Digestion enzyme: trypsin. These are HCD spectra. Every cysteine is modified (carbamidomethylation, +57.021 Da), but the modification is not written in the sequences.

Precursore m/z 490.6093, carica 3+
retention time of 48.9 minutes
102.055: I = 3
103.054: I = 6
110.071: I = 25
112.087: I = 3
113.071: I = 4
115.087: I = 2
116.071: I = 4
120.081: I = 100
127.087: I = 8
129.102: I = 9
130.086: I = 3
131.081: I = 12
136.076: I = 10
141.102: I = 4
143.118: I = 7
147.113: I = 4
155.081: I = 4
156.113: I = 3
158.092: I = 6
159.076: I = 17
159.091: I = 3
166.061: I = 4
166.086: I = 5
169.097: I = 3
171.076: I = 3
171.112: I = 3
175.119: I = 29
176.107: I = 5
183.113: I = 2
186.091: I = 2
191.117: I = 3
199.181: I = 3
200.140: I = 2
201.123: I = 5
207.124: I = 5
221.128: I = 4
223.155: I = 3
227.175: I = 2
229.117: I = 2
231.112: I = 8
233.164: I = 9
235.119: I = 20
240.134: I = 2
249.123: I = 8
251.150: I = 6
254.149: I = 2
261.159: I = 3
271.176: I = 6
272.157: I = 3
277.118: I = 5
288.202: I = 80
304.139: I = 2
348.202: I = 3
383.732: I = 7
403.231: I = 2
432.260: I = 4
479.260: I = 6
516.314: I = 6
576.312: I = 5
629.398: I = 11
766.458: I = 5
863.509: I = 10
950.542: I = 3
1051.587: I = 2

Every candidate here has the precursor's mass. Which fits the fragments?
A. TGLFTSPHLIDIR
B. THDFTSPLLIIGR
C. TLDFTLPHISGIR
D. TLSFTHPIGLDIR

Choice A (TGLFTSPHLIDIR). b and y ions matched to peaks: 13 for A, 1 for B, 3 for C and 4 for D.

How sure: 99%
Fragment ions: 175.119 is y1, 288.202 is y2, 403.231 is y3, 516.314 is y4, 629.398 is y5, 766.458 is y6, 383.732 is y6^2, 863.509 is y7, 432.260 is y7^2, 950.542 is y8, 1051.587 is y9, 159.076 is b2, 272.157 is b3, 158.092 is y1-NH3, 271.176 is y2-NH3, 254.149 is b3-H2O, 131.081 is a2, 143.118 is int GL-CO, 171.112 is int GL, 199.181 is int LI-CO, 201.123 is int ID-CO, 207.124 is int PH-CO, 221.128 is int FT-CO, 223.155 is int HL-CO, 227.175 is int LI, 229.117 is int ID, 231.112 is int FT-H2O, 233.164 is int LF-CO, 235.119 is int PH, 249.123 is int FT, 251.150 is int HL, 261.159 is int LF, 348.202 is int PHL, 479.260 is int HLID, 576.312 is int PHLID, 110.071 is imm H, 112.087 is imm R-NH3, 120.081 is imm F